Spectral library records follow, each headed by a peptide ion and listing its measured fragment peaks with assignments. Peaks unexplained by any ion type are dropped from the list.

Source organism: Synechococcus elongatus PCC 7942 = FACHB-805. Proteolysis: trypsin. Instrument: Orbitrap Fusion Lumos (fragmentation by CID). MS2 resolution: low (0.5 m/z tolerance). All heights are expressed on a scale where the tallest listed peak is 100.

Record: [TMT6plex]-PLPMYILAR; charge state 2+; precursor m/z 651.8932
412.37 36 a2+
440.34 53 b2+
668.49 20 b4+
831.52 36 b5+
832.52 13 b5+ M+1
863.54 100 y7+
864.53 41 y7+ M+1
944.61 32 b6+
945.68 13 b6+ M+1
1057.77 17 b7+
1058.58 14 b7+ M+1
1128.70 24 b8+
1129.77 13 b8+ M+1
Posterior probability: 99%

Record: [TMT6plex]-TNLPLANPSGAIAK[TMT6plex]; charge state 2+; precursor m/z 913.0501
376.24 15 y1+
445.32 36 b2+
446.32 10 b2+ M+1
447.28 24 y2+
530.35 43 a3+
558.34 74 b3+
559.41 18 b3+ M+1
560.40 18 y3+
688.35 10 y5+
768.50 22 b5+
769.47 13 b5+ M+1
839.47 32 b6+
840.58 15 b6+ M+1
872.50 93 y7+
873.55 38 y7+ M+1
904.24 42 prec-H2O++
953.61 54 b7+
954.53 31 b7+ M+1
986.56 30 y8+
987.62 21 y8+ M+1
1057.65 21 y9+
1058.59 13 y9+ M+1
1265.73 8 b11+
1267.69 100 y11+
1268.80 53 y11+ M+1
1378.67 12 b12+
Posterior probability: 99%

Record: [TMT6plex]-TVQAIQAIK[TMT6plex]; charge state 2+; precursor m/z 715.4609
376.28 58 y1+
430.35 15 b2+
489.40 19 y2+
540.45 15 b3-H2O+
558.36 29 b3+
559.39 13 b3+ M+1
560.42 25 y3+
629.41 41 b4+
688.45 27 y4+
706.76 100 prec-H2O++
742.47 24 b5+
801.54 21 y5+
870.55 21 b6+
872.64 17 y6+
941.61 25 b7+
1000.68 19 y7+
1054.73 19 b8+
Posterior probability: 99%

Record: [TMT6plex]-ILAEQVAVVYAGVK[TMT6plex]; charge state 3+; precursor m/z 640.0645
376.31 56 y1+
377.36 11 y1+ M+1
475.39 27 y2+
476.38 6 y2+ M+1
477.85 11 b7++
514.42 6 y3-H2O+
527.40 28 b3+ or b8++
532.42 82 y3+
533.43 24 y3+ M+1
577.10 59 b9++
603.45 14 y4+
604.50 6 y4+ M+1
658.55 66 b10++
694.10 100 b11++
722.63 59 b12++
766.45 11 y5+
767.61 6 y5+ M+1
772.22 84 b13++
1053.70 3 b8+
Posterior probability: 99%